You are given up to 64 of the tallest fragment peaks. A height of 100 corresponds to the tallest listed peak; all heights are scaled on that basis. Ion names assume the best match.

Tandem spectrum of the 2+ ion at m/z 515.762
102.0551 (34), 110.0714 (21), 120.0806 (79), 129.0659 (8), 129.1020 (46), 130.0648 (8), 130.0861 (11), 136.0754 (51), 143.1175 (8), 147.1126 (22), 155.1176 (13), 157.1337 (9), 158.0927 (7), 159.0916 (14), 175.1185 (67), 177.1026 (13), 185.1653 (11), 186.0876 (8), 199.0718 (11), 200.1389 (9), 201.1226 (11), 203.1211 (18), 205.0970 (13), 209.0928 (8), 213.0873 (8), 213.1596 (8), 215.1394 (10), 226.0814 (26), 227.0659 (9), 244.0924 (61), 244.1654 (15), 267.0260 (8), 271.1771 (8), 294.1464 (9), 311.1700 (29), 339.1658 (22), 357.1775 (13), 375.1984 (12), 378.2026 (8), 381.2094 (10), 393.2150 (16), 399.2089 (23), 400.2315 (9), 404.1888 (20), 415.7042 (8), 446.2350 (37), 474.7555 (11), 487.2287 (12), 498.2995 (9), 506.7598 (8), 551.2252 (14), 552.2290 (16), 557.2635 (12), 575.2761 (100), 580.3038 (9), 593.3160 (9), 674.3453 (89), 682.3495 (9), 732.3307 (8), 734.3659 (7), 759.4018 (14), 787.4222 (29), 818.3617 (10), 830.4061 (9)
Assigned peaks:
102.0551: a1
158.0927: y1-NH3
175.1185: y1
185.1653: internal IV-CO
213.1596: internal IV
226.0814: b2-H2O
227.0659: b2-NH3
244.0924: b2
339.1658: b3-H2O
357.1775: b3
375.1984: y3
446.2350: y4
506.7598: p-H2O++
557.2635: y5-H2O
575.2761: y5
674.3453: y6
787.4222: y7
Best candidate: ENIVEAAER (confidence 0.99)
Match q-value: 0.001
Protein: Aminotransferase class I/classII large domain-containing protein (AXG93_4472s1000, A0A176VK80)
Residues: 460-468
Species: Marchantia polymorpha
Observed mass: 1029.509 Da

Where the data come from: Source organism: Marchantia polymorpha. Sample conditions: run type: fraction series; material: thallus with rhizoids; pooled conditions: Tak-1, Tak-2, Mpfer-1, Mpmri-1; extract: strong cation exchange fractionation; fraction: SCX fraction 8. enzyme=trypsin. Recorded with HCD fragmentation (instrument: Q Exactive Plus).